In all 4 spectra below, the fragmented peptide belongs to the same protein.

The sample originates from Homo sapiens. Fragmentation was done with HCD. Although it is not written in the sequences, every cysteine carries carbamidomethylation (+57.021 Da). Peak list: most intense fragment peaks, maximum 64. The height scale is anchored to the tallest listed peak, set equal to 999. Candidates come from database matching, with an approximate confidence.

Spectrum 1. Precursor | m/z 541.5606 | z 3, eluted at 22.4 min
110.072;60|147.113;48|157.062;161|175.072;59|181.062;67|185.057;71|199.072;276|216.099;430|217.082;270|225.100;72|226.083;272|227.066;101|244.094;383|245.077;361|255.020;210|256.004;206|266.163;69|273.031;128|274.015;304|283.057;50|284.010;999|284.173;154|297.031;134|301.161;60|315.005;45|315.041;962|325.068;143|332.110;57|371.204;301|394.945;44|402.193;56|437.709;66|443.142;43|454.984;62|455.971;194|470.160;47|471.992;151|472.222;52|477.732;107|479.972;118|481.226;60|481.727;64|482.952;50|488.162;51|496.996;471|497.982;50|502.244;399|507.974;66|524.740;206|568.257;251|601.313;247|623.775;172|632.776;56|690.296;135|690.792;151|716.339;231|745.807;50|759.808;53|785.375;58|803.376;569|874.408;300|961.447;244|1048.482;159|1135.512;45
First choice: NEDESSSASDVMSHK - 99%
Peak annotations:
110.072;60 [imm H]|147.113;48 [y1]|157.062;161 [internal SS-H2O]|175.072;59 [internal SS]|181.062;67 [?]|185.057;71 [?]|199.072;276 [internal ES-H2O]|216.099;430 [a2]|217.082;270 [internal ES]|225.100;72 [internal SH]|226.083;272 [b2-H2O]|227.066;101 [b2-NH3]|244.094;383 [b2]|245.077;361 [internal ED]|255.020;210 [?]|256.004;206 [?]|266.163;69 [y2-H2O]|273.031;128 [?]|274.015;304 [?]|283.057;50 [?]|284.010;999 [?]|284.173;154 [y2]|297.031;134 [?]|301.161;60 [y5²⁺]|315.005;45 [?]|315.041;962 [?]|325.068;143 [?]|332.110;57 [internal DES]|371.204;301 [y3]|394.945;44 [?]|402.193;56 [y7²⁺]|437.709;66 [y8²⁺]|443.142;43 [?]|454.984;62 [?]|455.971;194 [?]|470.160;47 [b4-H2O]|471.992;151 [?]|472.222;52 [y9-H2O²⁺]|477.732;107 [?]|479.972;118 [?]|481.226;60 [y9²⁺]|481.727;64 [y9²⁺ M+1]|482.952;50 [?]|488.162;51 [b4]|496.996;471 [?]|497.982;50 [?]|502.244;399 [y4]|507.974;66 [?]|524.740;206 [y10²⁺]|568.257;251 [y11²⁺]|601.313;247 [y5]|623.775;172 [y12-H2O²⁺]|632.776;56 [y12²⁺]|690.296;135 [y13²⁺]|690.792;151 [?]|716.339;231 [y6]|745.807;50 [y14-H2O²⁺]|759.808;53 [?]|785.375;58 [y7-H2O]|803.376;569 [y7]|874.408;300 [y8]|961.447;244 [y9]|1048.482;159 [y10]|1135.512;45 [y11]

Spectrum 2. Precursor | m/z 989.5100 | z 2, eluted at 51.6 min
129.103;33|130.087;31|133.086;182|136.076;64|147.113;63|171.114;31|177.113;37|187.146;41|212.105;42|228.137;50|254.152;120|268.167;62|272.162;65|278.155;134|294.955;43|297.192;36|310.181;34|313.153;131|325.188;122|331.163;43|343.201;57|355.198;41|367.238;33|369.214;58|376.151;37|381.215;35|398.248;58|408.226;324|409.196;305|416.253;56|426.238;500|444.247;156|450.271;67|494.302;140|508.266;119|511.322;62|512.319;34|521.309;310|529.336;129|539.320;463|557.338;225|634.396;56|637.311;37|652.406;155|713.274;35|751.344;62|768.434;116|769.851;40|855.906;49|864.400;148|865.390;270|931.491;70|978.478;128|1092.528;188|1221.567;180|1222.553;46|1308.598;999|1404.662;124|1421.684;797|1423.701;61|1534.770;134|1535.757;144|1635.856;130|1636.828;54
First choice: LGTATIISENLNNEVMMK - 99%
Peak annotations:
129.103;33 [y1-H2O]|130.087;31 [y1-NH3]|133.086;182 [?]|136.076;64 [?]|147.113;63 [y1]|171.114;31 [b2]|177.113;37 [?]|187.146;41 [?]|212.105;42 [?]|228.137;50 [internal NL]|254.152;120 [b3-H2O]|268.167;62 [?]|272.162;65 [b3]|278.155;134 [y2]|294.955;43 [?]|297.192;36 [?]|310.181;34 [?]|313.153;131 [?]|325.188;122 [b4-H2O]|331.163;43 [internal GTAT]|343.201;57 [b4]|355.198;41 [?]|367.238;33 [?]|369.214;58 [?]|376.151;37 [?]|381.215;35 [?]|398.248;58 [?]|408.226;324 [?]|409.196;305 [y3]|416.253;56 [a5]|426.238;500 [b5-H2O]|444.247;156 [b5]|450.271;67 [?]|494.302;140 [?]|508.266;119 [y4]|511.322;62 [?]|512.319;34 [?]|521.309;310 [?]|529.336;129 [a6]|539.320;463 [b6-H2O]|557.338;225 [b6]|634.396;56 [?]|637.311;37 [y5]|652.406;155 [b7-H2O]|713.274;35 [?]|751.344;62 [y6]|768.434;116 [?]|769.851;40 [?]|855.906;49 [?]|864.400;148 [?]|865.390;270 [y7]|931.491;70 [?]|978.478;128 [y8]|1092.528;188 [y9]|1221.567;180 [y10]|1222.553;46 [?]|1308.598;999 [y11]|1404.662;124 [y12-NH3]|1421.684;797 [y12]|1423.701;61 [?]|1534.770;134 [y13]|1535.757;144 [?]|1635.856;130 [?]|1636.828;54 [?]

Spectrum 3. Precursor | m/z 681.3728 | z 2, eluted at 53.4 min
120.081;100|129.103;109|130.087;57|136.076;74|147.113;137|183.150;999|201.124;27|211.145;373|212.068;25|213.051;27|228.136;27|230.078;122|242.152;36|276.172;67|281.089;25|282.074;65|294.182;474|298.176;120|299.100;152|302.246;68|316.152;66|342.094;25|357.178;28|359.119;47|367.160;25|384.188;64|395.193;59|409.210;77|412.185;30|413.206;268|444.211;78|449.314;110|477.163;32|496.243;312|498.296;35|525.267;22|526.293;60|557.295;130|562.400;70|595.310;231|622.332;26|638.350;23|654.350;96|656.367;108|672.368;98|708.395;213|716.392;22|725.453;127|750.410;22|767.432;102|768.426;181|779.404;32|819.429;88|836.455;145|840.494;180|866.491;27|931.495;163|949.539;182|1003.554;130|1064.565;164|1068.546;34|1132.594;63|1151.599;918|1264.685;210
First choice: PLSDLQLVSDFK - 99%
Peak annotations:
120.081;100 [imm F]|129.103;109 [y1-H2O]|130.087;57 [y1-NH3]|136.076;74 [?]|147.113;137 [y1]|183.150;999 [a2]|201.124;27 [internal LS]|211.145;373 [b2]|212.068;25 [?]|213.051;27 [?]|228.136;27 [?]|230.078;122 [?]|242.152;36 [internal LQ]|276.172;67 [y2-H2O]|281.089;25 [?]|282.074;65 [?]|294.182;474 [y2]|298.176;120 [b3]|299.100;152 [?]|302.246;68 [?]|316.152;66 [internal LSD]|342.094;25 [?]|357.178;28 [internal DLQ]|359.119;47 [?]|367.160;25 [?]|384.188;64 [?]|395.193;59 [b4-H2O]|409.210;77 [y3]|412.185;30 [?]|413.206;268 [b4]|444.211;78 [internal SDLQ]|449.314;110 [?]|477.163;32 [?]|496.243;312 [y4]|498.296;35 [a5]|525.267;22 [?]|526.293;60 [b5]|557.295;130 [?]|562.400;70 [?]|595.310;231 [y5]|622.332;26 [?]|638.350;23 [?]|654.350;96 [b6]|656.367;108 [?]|672.368;98 [precursor-H2O²⁺]|708.395;213 [y6]|716.392;22 [?]|725.453;127 [?]|750.410;22 [b7-NH3]|767.432;102 [b7]|768.426;181 [?]|779.404;32 [?]|819.429;88 [y7-NH3]|836.455;145 [y7]|840.494;180 [?]|866.491;27 [?]|931.495;163 [?]|949.539;182 [y8]|1003.554;130 [?]|1064.565;164 [y9]|1068.546;34 [?]|1132.594;63 [?]|1151.599;918 [y10]|1264.685;210 [y11]

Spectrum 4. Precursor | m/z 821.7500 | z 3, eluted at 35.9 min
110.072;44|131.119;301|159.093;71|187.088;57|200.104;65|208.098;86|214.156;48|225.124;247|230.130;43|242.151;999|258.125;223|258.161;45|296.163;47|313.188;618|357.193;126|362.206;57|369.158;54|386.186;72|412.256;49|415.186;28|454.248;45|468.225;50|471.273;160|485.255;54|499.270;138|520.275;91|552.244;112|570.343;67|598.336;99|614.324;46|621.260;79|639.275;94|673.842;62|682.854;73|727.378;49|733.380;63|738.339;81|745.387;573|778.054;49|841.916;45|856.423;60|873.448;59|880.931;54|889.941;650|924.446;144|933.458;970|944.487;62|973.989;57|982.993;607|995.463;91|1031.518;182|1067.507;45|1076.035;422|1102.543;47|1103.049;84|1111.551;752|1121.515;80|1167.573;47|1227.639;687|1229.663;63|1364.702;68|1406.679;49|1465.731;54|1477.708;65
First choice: LQAWVSPSETHPVSAQPGAGTGSAK - 99%
Peak annotations:
110.072;44 [imm H]|131.119;301 [?]|159.093;71 [imm W]|187.088;57 [?]|200.104;65 [internal QA]|208.098;86 [?]|214.156;48 [a2]|225.124;247 [b2-NH3]|230.130;43 [internal AW-CO]|242.151;999 [b2]|258.125;223 [internal AW]|258.161;45 [?]|296.163;47 [y7²⁺]|313.188;618 [b3]|357.193;126 [internal AWV]|362.206;57 [y4]|369.158;54 [?]|386.186;72 [internal QAW]|412.256;49 [?]|415.186;28 [internal PSET]|454.248;45 [?]|468.225;50 [?]|471.273;160 [a4]|485.255;54 [internal QAWV]|499.270;138 [b4]|520.275;91 [y6]|552.244;112 [internal PSETH]|570.343;67 [a5]|598.336;99 [b5]|614.324;46 [y14²⁺]|621.260;79 [?]|639.275;94 [?]|673.842;62 [y15-H2O²⁺]|682.854;73 [y15²⁺]|727.378;49 [y9-H2O]|733.380;63 [y16²⁺]|738.339;81 [?]|745.387;573 [y9]|778.054;49 [?]|841.916;45 [?]|856.423;60 [y10-NH3]|873.448;59 [y10]|880.931;54 [y19-H2O²⁺]|889.941;650 [y19²⁺]|924.446;144 [y20-H2O²⁺]|933.458;970 [y20²⁺]|944.487;62 [y11]|973.989;57 [y21-H2O²⁺]|982.993;607 [y21²⁺]|995.463;91 [?]|1031.518;182 [y12]|1067.507;45 [?]|1076.035;422 [y22²⁺]|1102.543;47 [y23-H2O²⁺]|1103.049;84 [y23-NH3²⁺]|1111.551;752 [y23²⁺]|1121.515;80 [?]|1167.573;47 [?]|1227.639;687 [y14]|1229.663;63 [?]|1364.702;68 [y15]|1406.679;49 [?]|1465.731;54 [?]|1477.708;65 [?]

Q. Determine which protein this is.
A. Rab11 family-interacting protein 1 (RAB11FIP1, Q6WKZ4).

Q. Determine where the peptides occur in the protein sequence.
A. NEDESSSASDVMSHK (262-276), PLSDLQLVSDFK (937-948), LQAWVSPSETHPVSAQPGAGTGSAK (1149-1173), LGTATIISENLNNEVMMK (1194-1211).

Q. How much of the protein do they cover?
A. The covered part amounts to 70 of 1283 residues (5%).